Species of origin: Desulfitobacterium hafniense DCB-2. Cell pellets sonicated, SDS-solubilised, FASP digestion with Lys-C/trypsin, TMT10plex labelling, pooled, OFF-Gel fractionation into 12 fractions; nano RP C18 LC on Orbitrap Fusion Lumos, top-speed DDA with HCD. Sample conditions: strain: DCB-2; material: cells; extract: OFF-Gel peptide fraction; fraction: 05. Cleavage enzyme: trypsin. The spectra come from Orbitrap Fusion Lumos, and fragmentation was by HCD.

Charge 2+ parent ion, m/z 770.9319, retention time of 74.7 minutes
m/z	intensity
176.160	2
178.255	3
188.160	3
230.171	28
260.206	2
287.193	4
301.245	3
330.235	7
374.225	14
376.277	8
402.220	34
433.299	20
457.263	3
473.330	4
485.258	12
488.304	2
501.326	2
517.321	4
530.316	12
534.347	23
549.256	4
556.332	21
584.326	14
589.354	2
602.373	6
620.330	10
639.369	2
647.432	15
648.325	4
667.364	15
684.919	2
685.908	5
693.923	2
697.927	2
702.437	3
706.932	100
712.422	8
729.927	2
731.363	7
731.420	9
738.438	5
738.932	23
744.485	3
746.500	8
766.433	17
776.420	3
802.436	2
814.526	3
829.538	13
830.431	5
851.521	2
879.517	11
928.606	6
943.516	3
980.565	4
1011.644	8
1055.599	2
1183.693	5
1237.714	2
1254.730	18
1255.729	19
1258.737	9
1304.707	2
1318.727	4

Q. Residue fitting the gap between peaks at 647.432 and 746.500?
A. Difference 99.068, in line with valine (V) (residue mass 99.068).

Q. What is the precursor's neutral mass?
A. 1539.849 Da, the result of (m/z minus 1.00728) times 2.

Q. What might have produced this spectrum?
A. (tmt)-GDM(ox)VM(ox)VITGK(tmt)
Probability correct: 0.99
Lower-ranked matches: n/a

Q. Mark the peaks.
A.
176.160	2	?
178.255	3	?
188.160	3	?
230.171	28	whole tag
260.206	2	?
287.193	4	b1+
301.245	3	?
330.235	7	?
374.225	14	a2+
376.277	8	y1+
402.220	34	b2+
433.299	20	y2+
457.263	3	?
473.330	4	?
485.258	12	b3-CH4SO+
488.304	2	?
501.326	2	?
517.321	4	y3-NH3+
530.316	12	?
534.347	23	y3+
549.256	4	b3+
556.332	21	?
584.326	14	b4-CH4SO+
589.354	2	?
602.373	6	?
620.330	10	a4+
639.369	2	?
647.432	15	y4+
648.325	4	b4+
667.364	15	?
684.919	2	?
685.908	5	?
693.923	2	?
697.927	2	?
702.437	3	?
706.932	100	?
712.422	8	?
729.927	2	?
731.363	7	b5-CH4SO+
731.420	9	?
738.438	5	?
738.932	23	p-CH4SO++
744.485	3	?
746.500	8	y5+
766.433	17	?
776.420	3	?
802.436	2	?
814.526	3	?
829.538	13	y6-CH4SO+
830.431	5	b6-CH4SO+
851.521	2	?
879.517	11	?
928.606	6	y7-CH4SO+
943.516	3	b7-CH4SO+
980.565	4	?
1011.644	8	?
1055.599	2	?
1183.693	5	?
1237.714	2	?
1254.730	18	?
1255.729	19	?
1258.737	9	?
1304.707	2	?
1318.727	4	?

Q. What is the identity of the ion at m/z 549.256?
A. m/z 549.256 is due to b3+, that is, the first 3 residues (GDM), charge 1+.

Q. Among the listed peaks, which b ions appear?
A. b1, b2, b3 and b4.